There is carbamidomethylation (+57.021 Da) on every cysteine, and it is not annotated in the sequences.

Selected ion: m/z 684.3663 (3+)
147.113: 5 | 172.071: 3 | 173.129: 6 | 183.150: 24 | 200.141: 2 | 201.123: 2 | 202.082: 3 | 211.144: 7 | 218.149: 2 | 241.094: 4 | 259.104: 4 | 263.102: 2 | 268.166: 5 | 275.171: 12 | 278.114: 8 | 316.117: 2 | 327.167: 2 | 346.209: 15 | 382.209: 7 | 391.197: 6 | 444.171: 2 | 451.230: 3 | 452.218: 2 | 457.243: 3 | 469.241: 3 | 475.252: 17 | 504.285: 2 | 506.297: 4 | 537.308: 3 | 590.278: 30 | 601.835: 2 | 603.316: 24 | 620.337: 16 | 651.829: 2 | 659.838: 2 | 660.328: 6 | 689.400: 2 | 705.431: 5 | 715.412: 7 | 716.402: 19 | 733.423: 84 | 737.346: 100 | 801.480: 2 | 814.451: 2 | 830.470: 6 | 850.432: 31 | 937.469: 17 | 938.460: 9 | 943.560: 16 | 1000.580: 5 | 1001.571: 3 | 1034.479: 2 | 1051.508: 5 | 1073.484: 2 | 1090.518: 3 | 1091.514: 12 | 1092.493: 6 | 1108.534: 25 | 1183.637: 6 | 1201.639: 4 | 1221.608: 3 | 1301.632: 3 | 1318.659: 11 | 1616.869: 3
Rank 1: KTLYNIPIGNSLFDEAGAK
Conf.: 99%
PTMs: none; Precursor error: +1.7 ppm; Intensity explained: 91%; Backbone bonds with an ion: 15 of 18; Organism: Sordaria macrospora; Precursor neutral mass: 2050.077 Da; Residues whose order the peaks leave open: K1-Y4
Labelled peaks:
ion	m/z
y1	147.113
GN internal	172.071
IP-CO internal	183.150
y2-H2O	200.141
y2-NH3	201.123
NS internal	202.082
IP internal	211.144
y2	218.149
GNS-H2O internal	241.094
GNS internal	259.104
FD internal	263.102
PIG internal	268.166
y3	275.171
YN internal	278.114
y4	346.209
PIGN internal	382.209
LYN internal	391.197
y5-H2O	457.243
y9++	469.241
y5	475.252
LYNI internal	504.285
b4	506.297
y6	590.278
b5-NH3	603.316
b5	620.337
y13++	659.838
a6	705.431
b6-H2O	715.412
b6-NH3	716.402
b6	733.423
y7	737.346
b7	830.470
y8	850.432
y9	937.469
b8	943.560
b9	1000.580
y10-NH3	1034.479
y10	1051.508
y11-H2O	1090.518
y11-NH3	1091.514
y11	1108.534
b11-H2O	1183.637
b11	1201.639
y12	1221.608
y13-NH3	1301.632
y13	1318.659

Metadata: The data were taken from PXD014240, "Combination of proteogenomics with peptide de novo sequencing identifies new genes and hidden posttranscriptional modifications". The sample is from Sordaria macrospora. Conditions of this sample: strain: R19027 (wild type); genotype: wild type; genome: PRJNA391581; material: mycelium; time: 7 days; medium: BMM liquid medium; method: trypsin digestion, pH 8. Proteolysis was carried out with trypsin.